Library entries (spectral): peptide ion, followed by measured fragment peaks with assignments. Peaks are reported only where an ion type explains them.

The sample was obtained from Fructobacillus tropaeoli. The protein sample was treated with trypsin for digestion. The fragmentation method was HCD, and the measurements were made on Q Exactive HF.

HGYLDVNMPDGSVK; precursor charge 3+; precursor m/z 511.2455
70.07:253 = imm. P, 72.08:1000 = imm. V, 84.08:118 = imm. K-17, 86.10:653 = imm. L/I, 87.06:367 = imm. N, 88.04:86 = imm. D
104.05:896 = imm. M, 110.07:413 = imm. H, 129.10:125 = y1-18, 130.09:86 = y1-17, 136.08:134 = imm. Y, 147.11:160 = y1
195.09:184 = b2, 213.08:49 = int(PD), 214.12:77 = int(VN), 221.09:32 = int(GY), 246.18:40 = y2, 270.11:79 = int(PDG)
333.21:32 = y3, 340.14:66 = b3-18, 357.14:98 = int(PDGS), 358.15:150 = b3, 372.22:38 = y4-18, 390.23:265 = y4
456.21:70 = int(PDGSV), 471.23:77 = b4, 505.26:122 = y5, 568.25:62 = b5-18, 584.30:35 = y6-18, 586.26:390 = b5
602.31:593 = y6, 657.33:51 = a6, 685.33:115 = b6, 733.35:35 = y7, 799.37:86 = b7
Probability: 99%

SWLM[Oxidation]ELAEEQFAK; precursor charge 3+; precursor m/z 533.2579
60.05:41 = a1, 84.04:168 = imm. E-18, 84.08:67 = imm. K-17, 86.10:1000 = imm. L/I, 101.07:58 = imm. Q, 102.06:286 = imm. E
104.05:15 = imm. M, 120.08:108 = imm. F, 129.10:86 = y1-18, 130.09:57 = y1-17, 147.11:120 = y1, 159.09:31 = imm. W
173.09:56 = int(AE-28), 200.14:18 = y2-18, 201.09:63 = int(AE), 218.15:104 = y2, 240.10:34 = int(EQ-18), 246.12:117 = a2
258.11:40 = int(EQ), 261.13:68 = int(LM[Oxidation]), 274.12:156 = b2, 277.08:97 = int(M[Oxidation]E), 330.13:17 = int(AEE), 365.22:105 = y3
369.14:61 = int(EEQ-18), 387.15:40 = int(EEQ), 390.17:138 = int(LM[Oxidation]E), 475.27:24 = y4-18, 476.25:48 = y4-17, 493.28:45 = y4
516.22:22 = b4-18, 599.28:25 = b5-64, 604.31:15 = y5-18, 622.32:80 = y5, 645.27:27 = b5-18, 663.28:64 = b5
733.35:17 = y6-18, 751.36:54 = y6
Probability: 99%

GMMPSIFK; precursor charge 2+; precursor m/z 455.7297
70.07:147 = imm. P, 84.08:87 = imm. K-17, 86.10:219 = imm. L/I, 104.05:1000 = imm. M, 120.08:141 = imm. F, 129.10:126 = y1-18
130.09:47 = y1-17, 147.11:121 = y1, 157.10:23 = int(PS-28), 161.07:553 = a2, 167.08:64 = int(PS-18), 173.13:13 = int(SI-28)
185.09:123 = int(PS), 189.07:331 = b2, 201.11:14 = int(MP-28), 201.12:25 = int(SI), 229.10:29 = int(MP), 261.16:17 = int(IF)
276.17:48 = y2-18, 280.17:133 = int(PSI-18), 294.18:276 = y2, 296.18:29 = y5^2+, 298.12:46 = int(MPS-18), 298.18:172 = int(PSI)
316.13:47 = int(MPS), 407.27:79 = y3, 429.22:26 = int(MPSI), 445.25:63 = int(PSIF), 494.30:96 = y4, 573.34:26 = y5-18
591.35:393 = y5, 722.39:90 = y6
Probability: 99%